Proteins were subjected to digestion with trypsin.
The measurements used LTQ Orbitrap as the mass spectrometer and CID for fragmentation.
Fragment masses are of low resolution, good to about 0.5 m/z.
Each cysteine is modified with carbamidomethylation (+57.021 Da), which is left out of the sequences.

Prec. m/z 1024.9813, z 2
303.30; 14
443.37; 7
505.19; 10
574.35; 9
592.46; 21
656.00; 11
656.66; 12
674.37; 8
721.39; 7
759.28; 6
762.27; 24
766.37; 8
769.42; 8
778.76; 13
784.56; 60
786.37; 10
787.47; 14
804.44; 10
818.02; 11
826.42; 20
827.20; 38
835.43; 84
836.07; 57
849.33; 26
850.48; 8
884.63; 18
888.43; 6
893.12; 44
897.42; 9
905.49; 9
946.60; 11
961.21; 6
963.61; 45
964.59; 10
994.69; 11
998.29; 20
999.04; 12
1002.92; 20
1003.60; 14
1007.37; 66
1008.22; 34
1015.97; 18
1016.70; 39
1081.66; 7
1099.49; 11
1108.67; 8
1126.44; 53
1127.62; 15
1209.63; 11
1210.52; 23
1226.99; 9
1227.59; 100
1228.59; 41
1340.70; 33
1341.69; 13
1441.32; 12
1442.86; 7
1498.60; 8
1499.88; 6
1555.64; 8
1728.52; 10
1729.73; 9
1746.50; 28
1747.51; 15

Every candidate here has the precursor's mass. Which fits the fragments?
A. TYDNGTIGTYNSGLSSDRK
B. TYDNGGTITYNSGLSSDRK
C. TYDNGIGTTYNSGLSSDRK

Option B: TYDNGGTITYNSGLSSDRK.

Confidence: secure
Marked peaks: 303.30 is y2; 505.19 is y4; 592.46 is y5; 762.27 is y7; 849.33 is y8; 963.61 is y9; 1126.44 is y10; 1227.59 is y11; 1340.70 is y12; 721.39 is y13(2+); 1498.60 is y14; 1555.64 is y15; 835.43 is y16(2+); 893.12 is y17(2+); 1746.50 is b17; 574.35 is y5-18; 1209.63 is y11-18; 1210.52 is y11-17; 769.42 is y15-18(2+); 826.42 is y16-18(2+); 804.44 is b8-18; 905.49 is b9-18; 1015.97 is precursor-18(2+); 850.48 is y8+i; 964.59 is y9+i; 1127.62 is y10+i; 1228.59 is y11+i; 1341.69 is y12+i; 1747.51 is b17+i